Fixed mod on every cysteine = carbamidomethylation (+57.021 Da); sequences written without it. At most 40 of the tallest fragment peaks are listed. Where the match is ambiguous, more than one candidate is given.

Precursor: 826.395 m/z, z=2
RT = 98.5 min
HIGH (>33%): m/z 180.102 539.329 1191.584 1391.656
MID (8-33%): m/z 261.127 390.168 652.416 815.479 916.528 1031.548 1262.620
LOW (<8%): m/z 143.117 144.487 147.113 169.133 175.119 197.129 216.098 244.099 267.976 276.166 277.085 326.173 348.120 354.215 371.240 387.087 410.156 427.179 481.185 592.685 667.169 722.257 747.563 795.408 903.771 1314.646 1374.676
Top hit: LM(ox)EACDTYIPAPVR 99%
Cleavages seen: 10 of 13 | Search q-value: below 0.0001 | Observed mass: 1650.775 Da | Residues the ladder does not order: L1-M2, P10-A11, P12-V13
Explained peaks: 175.119 (y1), 371.240 (y3), 539.329 (y5), 652.416 (y6), 815.479 (y7), 916.528 (y8), 1031.548 (y9), 1191.584 (y10), 1262.620 (y11), 1391.656 (y12), 261.127 (b2), 390.168 (b3), 354.215 (y3-17), 197.129 (b2-64), 326.173 (b3-64), 277.085 (internal M(ox)E), 348.120 (internal M(ox)EA)

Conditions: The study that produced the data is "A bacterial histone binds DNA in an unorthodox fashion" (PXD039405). The study tests whether the histone-fold protein Bd0055 is an abundant chromatin component in the predatory bacterium Bdellovibrio bacteriovorus. Label-free proteomics was done on whole cell extracts of attack-phase cells and on sucrose-gradient fractions (soluble top fraction versus nucleoid fraction) to measure protein abundance and nucleoid enrichment. This deposit holds whole cell extract runs and top-fraction runs, each in duplicate. Cleavage enzyme: trypsin. Fragment ions were generated by HCD.